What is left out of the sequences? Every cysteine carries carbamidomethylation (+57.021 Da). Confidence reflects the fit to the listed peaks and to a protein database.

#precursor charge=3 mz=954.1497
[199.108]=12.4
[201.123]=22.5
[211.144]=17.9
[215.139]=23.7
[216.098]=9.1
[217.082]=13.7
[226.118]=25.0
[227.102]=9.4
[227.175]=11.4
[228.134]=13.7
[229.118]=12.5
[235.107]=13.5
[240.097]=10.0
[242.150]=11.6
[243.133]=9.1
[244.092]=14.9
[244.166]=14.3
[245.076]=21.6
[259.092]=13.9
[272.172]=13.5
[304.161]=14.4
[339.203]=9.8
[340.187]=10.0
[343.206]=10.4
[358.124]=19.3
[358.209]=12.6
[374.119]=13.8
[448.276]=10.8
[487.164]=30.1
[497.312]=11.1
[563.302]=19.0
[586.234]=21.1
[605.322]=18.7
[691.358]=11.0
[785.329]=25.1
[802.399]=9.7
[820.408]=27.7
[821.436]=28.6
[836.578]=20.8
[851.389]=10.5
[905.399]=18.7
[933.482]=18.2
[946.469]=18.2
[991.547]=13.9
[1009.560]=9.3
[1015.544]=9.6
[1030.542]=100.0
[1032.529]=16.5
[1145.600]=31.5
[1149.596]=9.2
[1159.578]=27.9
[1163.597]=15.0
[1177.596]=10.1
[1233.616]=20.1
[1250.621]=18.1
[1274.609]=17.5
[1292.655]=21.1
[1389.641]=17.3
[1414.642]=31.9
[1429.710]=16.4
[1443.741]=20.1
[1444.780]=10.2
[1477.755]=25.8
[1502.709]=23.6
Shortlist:
1. VSGKPTPQLTWYLN[Deamidated]DEPIEQDSITK | highly likely
Mods: deamidation on N14
Molecular formula: C128H198N30O44
Monoisotopic mass: 2859.4178 Da
Mass error: +3.3 ppm
Share of listed intensity explained: 32%
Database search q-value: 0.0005
Source protein: Putative titin (G4V6G9)
Organism: Schistosoma mansoni
Precursor neutral mass: 2859.427 Da
Stretches of unproven order: V1-T10, W11-Y12, I23-K25
Labelled peaks: {"1030.542": "y9+", "1159.578": "y10+", "820.408": "y7+", "226.118": "b3-H2O+", "1502.709": "y13+", "563.302": "y5+", "933.482": "y8+", "1250.621": "b22++", "1274.609": "y11+", "1389.641": "y12+", "991.547": "b10-H2O+", "691.358": "y6+", "448.276": "y4+", "340.187": "int. EPI", "339.203": "int. PQL", "802.399": "y7-H2O+", "1009.560": "b10+"}

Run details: Species sampled: Schistosoma mansoni. Recorded for this sample: material: male head; time: adult, 45 days after mouse infection; sex: male. Digestion: trypsin.